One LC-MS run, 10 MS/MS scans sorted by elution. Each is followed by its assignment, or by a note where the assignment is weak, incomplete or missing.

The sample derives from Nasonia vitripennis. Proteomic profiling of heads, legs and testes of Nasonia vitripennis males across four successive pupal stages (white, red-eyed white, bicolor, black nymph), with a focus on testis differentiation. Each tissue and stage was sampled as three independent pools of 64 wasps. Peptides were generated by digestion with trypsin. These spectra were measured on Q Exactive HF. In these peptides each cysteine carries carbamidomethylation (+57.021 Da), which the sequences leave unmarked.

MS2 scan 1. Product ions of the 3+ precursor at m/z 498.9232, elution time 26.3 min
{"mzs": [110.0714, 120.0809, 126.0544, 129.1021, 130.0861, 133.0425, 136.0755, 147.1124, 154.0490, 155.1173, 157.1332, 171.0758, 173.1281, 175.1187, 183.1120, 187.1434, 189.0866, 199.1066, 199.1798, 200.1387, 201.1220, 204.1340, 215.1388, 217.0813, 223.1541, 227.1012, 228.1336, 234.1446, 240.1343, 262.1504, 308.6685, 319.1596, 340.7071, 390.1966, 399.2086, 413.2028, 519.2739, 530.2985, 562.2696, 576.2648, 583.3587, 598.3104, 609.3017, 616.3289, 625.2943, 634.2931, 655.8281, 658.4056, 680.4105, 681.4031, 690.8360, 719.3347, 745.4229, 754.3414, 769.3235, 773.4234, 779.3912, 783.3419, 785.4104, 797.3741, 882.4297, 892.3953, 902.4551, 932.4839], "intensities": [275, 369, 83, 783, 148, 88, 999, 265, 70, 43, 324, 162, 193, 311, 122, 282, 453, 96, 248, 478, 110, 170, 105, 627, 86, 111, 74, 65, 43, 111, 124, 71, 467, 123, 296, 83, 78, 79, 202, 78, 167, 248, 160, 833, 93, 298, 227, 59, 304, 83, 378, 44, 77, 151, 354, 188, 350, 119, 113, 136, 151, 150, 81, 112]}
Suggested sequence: LIERGESFYHSR picked at isotope +1, confident
Peak identities: imm(H) = 110.0714; imm(F) = 120.0809; imm(Y) = 136.0755; y1 = 175.1187; a2 = 199.1798; y2 = 262.1504; y3 = 399.2086; y4 = 562.2696; y10-H2O^2 = 625.2943; y10^2 = 634.2931; y11^2 = 690.8360; b7 = 785.4104; b8 = 932.4839

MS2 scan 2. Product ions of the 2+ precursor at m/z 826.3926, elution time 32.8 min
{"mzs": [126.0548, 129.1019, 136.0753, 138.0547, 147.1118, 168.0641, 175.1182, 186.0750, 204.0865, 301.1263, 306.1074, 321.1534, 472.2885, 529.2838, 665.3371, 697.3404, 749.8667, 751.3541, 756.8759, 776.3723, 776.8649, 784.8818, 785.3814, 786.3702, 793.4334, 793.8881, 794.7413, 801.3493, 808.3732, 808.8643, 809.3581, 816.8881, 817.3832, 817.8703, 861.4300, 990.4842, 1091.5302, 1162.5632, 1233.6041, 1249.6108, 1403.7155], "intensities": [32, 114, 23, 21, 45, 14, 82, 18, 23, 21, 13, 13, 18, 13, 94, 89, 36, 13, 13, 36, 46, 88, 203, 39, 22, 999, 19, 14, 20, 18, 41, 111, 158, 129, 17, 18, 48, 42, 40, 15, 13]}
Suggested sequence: TM(ox)GLAATESGSSAPTVR, probable
Peak identities: y1 = 175.1182; b3 = 306.1074; y4 = 472.2885; y14-NH3^2 = 665.3371; precursor-H2O^2 = 817.3832; y9 = 861.4300; y10 = 990.4842; y11 = 1091.5302; y12 = 1162.5632; y13 = 1233.6041; y15 = 1403.7155

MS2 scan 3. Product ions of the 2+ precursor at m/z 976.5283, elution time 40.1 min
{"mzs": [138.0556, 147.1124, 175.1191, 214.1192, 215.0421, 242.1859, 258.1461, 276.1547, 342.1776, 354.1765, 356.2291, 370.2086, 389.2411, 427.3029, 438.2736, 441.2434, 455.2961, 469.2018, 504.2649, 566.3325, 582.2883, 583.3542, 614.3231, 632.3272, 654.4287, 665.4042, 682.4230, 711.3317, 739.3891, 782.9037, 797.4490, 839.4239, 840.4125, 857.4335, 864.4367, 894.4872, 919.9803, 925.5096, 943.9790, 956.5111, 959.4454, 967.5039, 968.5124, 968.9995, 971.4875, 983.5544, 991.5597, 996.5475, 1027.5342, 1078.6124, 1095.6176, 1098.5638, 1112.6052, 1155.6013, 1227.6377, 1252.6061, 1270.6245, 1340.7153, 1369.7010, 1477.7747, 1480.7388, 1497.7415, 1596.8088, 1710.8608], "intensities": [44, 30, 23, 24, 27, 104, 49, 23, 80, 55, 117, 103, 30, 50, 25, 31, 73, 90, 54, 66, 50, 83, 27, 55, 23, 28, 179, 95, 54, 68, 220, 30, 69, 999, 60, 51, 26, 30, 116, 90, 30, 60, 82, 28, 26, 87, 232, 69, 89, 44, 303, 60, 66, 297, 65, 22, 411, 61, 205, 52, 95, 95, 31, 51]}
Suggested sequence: LKNVQVN(deam)GAAVPQQDLEK, confident
Peak identities: y1 = 147.1124; int. NV = 214.1192; b2 = 242.1859; y2-H2O = 258.1461; y2 = 276.1547; int. NVQ = 342.1776; int. PQQ = 354.1765; b3 = 356.2291; y3 = 389.2411; a4 = 427.3029; b4-NH3 = 438.2736; int. NVQV = 441.2434; b4 = 455.2961; int. PQQD = 469.2018; y4 = 504.2649; b5-NH3 = 566.3325; int. PQQDL = 582.2883; b5 = 583.3542; y5 = 632.3272; a6 = 654.4287; b6-NH3 = 665.4042; b6 = 682.4230; int. PQQDLE = 711.3317; b7 = 797.4490; y7-H2O = 839.4239; y7-NH3 = 840.4125; y7 = 857.4335; y17^2 = 919.9803; b9 = 925.5096; y8 = 956.5111; b10 = 996.5475; y9 = 1027.5342; b11 = 1095.6176; y10 = 1098.5638; y11 = 1155.6013; y12-H2O = 1252.6061; y12 = 1270.6245; y13 = 1369.7010; y14-NH3 = 1480.7388; y14 = 1497.7415; y15 = 1596.8088; y16 = 1710.8608

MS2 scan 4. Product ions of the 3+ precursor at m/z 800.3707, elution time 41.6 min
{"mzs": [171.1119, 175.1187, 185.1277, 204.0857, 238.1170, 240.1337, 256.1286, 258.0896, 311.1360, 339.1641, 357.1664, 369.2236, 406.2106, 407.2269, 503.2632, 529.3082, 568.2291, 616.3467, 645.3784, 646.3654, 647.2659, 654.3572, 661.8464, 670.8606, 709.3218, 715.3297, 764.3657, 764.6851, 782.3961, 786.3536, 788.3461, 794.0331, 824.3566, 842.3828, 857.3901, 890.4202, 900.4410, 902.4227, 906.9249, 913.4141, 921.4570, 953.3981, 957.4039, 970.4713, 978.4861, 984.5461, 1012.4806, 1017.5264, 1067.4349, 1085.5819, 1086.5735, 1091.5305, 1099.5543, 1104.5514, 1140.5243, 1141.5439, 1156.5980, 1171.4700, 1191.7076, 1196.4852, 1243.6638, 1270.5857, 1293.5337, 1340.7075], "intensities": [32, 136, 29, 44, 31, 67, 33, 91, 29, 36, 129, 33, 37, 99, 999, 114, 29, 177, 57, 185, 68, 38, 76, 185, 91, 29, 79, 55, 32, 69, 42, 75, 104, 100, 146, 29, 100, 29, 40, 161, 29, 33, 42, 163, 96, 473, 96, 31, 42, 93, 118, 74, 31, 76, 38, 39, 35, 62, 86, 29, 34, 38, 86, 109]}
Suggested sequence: RLFEVKDESPENEDSGNFER picked at isotope +2, probable
Peak identities: y1 = 175.1187; b5 = 645.3784; y11^2 = 647.2659; y6 = 709.3218; precursor-NH3^3 = 794.0331; y7 = 824.3566; y8 = 953.3981; b8 = 1017.5264; y9 = 1067.4349; b9-H2O = 1086.5735; b9 = 1104.5514; y10 = 1196.4852; y11 = 1293.5337

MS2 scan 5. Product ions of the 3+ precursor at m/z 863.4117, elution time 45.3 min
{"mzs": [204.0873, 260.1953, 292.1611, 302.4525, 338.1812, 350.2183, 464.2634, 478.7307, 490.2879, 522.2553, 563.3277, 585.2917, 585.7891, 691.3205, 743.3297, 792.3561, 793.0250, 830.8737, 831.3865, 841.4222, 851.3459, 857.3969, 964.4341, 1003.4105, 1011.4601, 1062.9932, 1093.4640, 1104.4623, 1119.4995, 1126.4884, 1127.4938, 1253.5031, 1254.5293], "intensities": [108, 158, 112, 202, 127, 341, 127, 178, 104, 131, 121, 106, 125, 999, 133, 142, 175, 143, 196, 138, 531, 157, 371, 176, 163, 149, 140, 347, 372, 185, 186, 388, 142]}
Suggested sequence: LVHNVGDKPVFQCELCPTTCGR picked at isotope +1, probable
Peak identities: b3 = 350.2183; b4 = 464.2634; b5 = 563.3277; y6 = 691.3205; y20^3 = 792.3561; y7 = 851.3459; precursor-NH3^3 = 857.3969; y8 = 964.4341; y9 = 1093.4640; y19^2 = 1119.4995; y10 = 1253.5031

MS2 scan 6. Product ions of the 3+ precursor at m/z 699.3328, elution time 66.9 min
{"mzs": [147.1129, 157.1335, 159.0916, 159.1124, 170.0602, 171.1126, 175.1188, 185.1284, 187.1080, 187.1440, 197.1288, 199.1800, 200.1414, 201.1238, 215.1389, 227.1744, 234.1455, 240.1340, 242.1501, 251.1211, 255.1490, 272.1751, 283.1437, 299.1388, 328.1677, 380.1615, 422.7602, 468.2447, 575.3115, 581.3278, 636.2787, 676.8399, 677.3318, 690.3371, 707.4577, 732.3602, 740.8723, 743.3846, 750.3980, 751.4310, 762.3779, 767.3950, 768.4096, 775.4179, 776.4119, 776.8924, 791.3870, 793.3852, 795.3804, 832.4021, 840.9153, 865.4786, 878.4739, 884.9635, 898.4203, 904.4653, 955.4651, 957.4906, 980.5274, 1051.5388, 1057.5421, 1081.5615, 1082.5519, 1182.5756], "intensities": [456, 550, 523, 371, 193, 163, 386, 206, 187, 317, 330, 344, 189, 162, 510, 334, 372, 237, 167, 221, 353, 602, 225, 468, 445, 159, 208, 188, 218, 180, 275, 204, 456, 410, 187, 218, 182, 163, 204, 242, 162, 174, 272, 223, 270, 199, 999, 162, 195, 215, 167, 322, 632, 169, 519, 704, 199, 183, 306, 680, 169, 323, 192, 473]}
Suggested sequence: WLDEAQGLDTADRYINSK picked at isotope +1, likely
Peak identities: y1 = 147.1129; imm(W) = 159.0916; y2 = 234.1455; a2 = 272.1751; y12^2 = 676.8399; y13-NH3^2 = 732.3602; y13^2 = 740.8723; y14-H2O^2 = 767.3950; y15-NH3^2 = 832.4021; y15^2 = 840.9153; y16^2 = 898.4203; y10 = 1182.5756

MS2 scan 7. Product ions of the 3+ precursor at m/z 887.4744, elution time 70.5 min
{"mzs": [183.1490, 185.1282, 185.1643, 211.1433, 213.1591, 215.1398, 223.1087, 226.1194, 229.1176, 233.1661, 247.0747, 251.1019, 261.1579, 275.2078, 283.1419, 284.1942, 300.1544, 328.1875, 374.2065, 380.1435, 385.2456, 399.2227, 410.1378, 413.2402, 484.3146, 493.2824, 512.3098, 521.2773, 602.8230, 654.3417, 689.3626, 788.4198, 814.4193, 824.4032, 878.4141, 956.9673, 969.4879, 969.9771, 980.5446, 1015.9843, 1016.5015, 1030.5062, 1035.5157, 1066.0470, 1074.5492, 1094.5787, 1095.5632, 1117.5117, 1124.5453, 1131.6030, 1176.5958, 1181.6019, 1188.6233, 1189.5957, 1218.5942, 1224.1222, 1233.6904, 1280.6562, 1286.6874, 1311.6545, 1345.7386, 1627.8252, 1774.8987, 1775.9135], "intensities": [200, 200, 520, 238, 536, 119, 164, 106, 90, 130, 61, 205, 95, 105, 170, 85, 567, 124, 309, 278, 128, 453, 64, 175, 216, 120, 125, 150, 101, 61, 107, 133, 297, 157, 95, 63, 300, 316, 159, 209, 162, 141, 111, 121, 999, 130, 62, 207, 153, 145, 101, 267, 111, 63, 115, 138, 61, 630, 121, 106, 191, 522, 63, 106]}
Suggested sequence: VLADLPIYFPDENGQKLNVEEKK picked at isotope +1, probable
Peak identities: int. LP-CO = 183.1490; int. LA = 185.1282; a2 = 185.1643; int. LP = 211.1433; b2 = 213.1591; int. DL = 229.1176; y2 = 275.2078; b3 = 284.1942; int. LAD = 300.1544; int. PIY = 374.2065; b4 = 399.2227; int. LADL = 413.2402; a5 = 484.3146; b5 = 512.3098; int. PIYF = 521.2773; y14^2 = 814.4193; y16^2 = 969.4879; y18-NH3^2 = 1066.0470; y18^2 = 1074.5492; y20^2 = 1188.6233; y21^2 = 1224.1222; y22^2 = 1280.6562; y11 = 1286.6874; y14 = 1627.8252; y15 = 1774.8987; y15+i = 1775.9135

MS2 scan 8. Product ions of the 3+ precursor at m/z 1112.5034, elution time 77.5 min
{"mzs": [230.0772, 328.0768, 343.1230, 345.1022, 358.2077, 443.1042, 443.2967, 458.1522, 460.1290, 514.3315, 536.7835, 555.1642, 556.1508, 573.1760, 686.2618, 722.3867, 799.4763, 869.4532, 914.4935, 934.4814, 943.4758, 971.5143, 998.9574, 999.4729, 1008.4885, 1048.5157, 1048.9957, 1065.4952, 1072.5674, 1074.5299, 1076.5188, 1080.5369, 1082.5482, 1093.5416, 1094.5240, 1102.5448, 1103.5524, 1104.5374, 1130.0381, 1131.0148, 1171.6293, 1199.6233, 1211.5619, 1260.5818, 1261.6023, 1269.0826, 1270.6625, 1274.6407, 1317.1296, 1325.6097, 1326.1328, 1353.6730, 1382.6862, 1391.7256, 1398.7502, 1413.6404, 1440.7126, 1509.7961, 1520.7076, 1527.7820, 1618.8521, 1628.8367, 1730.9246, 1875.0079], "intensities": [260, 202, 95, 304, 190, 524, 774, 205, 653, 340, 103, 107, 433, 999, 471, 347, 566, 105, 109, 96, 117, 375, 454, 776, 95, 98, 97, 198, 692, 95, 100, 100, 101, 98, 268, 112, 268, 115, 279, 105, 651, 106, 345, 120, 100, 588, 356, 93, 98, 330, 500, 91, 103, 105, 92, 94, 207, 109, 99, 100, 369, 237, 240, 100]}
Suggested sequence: ADNDDLLDYEDEEQTEQIVEGN(deam)GEVAPAKK, possible
Peak identities: y4 = 443.2967; y5 = 514.3315; y9 = 914.4935; y10 = 971.5143; y11-H2O = 1082.5482; y12 = 1199.6233

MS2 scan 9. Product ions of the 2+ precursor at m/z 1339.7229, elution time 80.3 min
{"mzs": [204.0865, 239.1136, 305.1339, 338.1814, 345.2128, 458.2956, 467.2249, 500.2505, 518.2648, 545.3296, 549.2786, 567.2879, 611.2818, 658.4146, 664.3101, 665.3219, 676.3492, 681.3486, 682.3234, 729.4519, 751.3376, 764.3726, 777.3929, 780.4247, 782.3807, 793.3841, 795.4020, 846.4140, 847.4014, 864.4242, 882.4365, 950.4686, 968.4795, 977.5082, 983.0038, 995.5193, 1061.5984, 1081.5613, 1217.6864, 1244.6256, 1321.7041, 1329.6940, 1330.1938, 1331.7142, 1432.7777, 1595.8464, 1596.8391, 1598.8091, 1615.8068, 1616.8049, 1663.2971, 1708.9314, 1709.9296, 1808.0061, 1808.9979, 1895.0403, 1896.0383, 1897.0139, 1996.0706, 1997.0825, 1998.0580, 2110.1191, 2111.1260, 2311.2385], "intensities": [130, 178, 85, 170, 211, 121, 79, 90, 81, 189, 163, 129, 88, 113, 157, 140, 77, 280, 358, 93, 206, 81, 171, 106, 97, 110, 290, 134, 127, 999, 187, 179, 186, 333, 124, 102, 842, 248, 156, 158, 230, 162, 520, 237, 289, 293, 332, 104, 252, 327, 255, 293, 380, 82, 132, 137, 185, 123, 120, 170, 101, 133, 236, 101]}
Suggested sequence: HTQSINTSVLYTNGVPALVTLEYR picked at isotope +2, probable
Peak identities: b2 = 239.1136; y2 = 338.1814; y3 = 467.2249; b5-H2O = 549.2786; b5 = 567.2879; b6-NH3 = 664.3101; y5 = 681.3486; b7-H2O = 764.3726; y6 = 780.4247; b7 = 782.3807; b9-H2O = 950.4686; b9 = 968.4795; y9 = 1061.5984; b10 = 1081.5613; y11 = 1217.6864; b11 = 1244.6256; precursor-H2O^2 = 1329.6940; precursor-NH3^2 = 1330.1938; y13 = 1432.7777; y14 = 1595.8464; y14+i = 1596.8391; b15 = 1615.8068; b15+i = 1616.8049; y15 = 1708.9314; y15+i = 1709.9296; y16 = 1808.0061; y16+i = 1808.9979; y17 = 1895.0403; y17+i = 1896.0383; y19 = 2110.1191; y19+i = 2111.1260

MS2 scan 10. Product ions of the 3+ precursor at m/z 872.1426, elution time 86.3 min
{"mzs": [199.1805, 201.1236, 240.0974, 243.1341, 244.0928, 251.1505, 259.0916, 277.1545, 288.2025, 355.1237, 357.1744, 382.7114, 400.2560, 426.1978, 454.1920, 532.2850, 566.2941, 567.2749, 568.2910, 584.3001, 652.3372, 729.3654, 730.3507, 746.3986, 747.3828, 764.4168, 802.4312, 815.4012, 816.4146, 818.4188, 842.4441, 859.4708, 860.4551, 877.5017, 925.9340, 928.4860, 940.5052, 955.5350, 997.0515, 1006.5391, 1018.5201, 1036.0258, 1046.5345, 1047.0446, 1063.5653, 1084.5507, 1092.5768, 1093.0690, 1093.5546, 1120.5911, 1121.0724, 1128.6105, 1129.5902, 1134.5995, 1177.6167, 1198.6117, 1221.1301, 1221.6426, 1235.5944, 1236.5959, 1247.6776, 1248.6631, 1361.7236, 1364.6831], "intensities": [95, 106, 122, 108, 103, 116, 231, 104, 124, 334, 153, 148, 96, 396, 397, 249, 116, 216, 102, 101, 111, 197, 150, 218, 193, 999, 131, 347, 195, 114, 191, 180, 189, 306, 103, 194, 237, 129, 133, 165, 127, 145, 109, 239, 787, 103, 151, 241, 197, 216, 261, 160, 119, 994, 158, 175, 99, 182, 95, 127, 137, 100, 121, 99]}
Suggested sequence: GLSGLLDENRISDLSLLYNLYSR picked at isotope +3, probable
Peak identities: y5 = 652.3372; y6 = 815.4012; b16^2 = 842.4441; y7 = 928.4860; y17^2 = 1036.0258; y18^2 = 1092.5768; y18^2+i = 1093.0690; y9 = 1128.6105; y20^2 = 1177.6167; y21^2 = 1221.1301